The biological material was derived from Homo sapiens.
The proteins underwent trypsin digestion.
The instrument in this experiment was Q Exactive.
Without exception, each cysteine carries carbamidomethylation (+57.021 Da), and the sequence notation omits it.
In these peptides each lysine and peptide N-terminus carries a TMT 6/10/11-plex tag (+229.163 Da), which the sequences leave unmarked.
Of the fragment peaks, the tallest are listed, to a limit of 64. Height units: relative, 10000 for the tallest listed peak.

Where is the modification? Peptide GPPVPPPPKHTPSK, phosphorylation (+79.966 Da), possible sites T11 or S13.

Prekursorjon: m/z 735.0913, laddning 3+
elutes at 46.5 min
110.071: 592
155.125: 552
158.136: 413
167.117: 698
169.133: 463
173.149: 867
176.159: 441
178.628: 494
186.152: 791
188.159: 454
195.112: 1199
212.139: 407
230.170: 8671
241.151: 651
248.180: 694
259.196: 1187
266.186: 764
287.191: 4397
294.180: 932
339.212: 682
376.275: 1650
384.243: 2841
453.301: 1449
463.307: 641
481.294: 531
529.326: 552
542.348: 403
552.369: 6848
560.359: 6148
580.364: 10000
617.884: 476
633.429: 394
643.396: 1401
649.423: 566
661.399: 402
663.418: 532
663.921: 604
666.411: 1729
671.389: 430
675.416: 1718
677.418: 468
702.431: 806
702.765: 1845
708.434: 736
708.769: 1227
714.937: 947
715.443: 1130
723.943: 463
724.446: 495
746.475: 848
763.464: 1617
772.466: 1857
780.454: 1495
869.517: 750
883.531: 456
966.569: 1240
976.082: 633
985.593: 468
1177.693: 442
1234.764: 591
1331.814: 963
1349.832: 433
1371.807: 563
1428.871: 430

Judged by y2 at 463.307 and y3 at 560.359, the fit is to T11 and not to S13. The answer is T11, corresponding to GPPVPPPPKHT(ph)PSK.

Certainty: 99%
Fragment matches: 580.36 is b4; 230.17 is intact tag; 552.37 is a4; 560.36 is y3; 287.19 is b1; 384.24 is b2; 702.77 is p-H3PO4+++ M+1; 666.41 is y8-H3PO4++; 376.28 is y1; 763.46 is y10-H3PO4++; 780.45 is y5-H3PO4; 453.30 is a3; 643.40 is y4-H3PO4; 195.11 is internal PP; 259.20 is a1; 715.44 is y9-H3PO4++ M+1; 1331.81 is y8-H3PO4; 714.94 is y9-H3PO4++; 294.18 is internal PPV; 746.48 is internal PPPPK; 702.43 is p-H3PO4+++; 167.12 is internal PP-CO; 463.31 is y2; 663.92 is b9++ M+1; 110.07 is imm(H); 1234.76 is y7-H3PO4; 649.42 is a5; 663.42 is b9++; 481.29 is b3; 617.88 is y7-H3PO4++; 677.42 is b5; 883.53 is internal PPPPKH; 1428.87 is y9-H3PO4; 542.35 is y3-H2O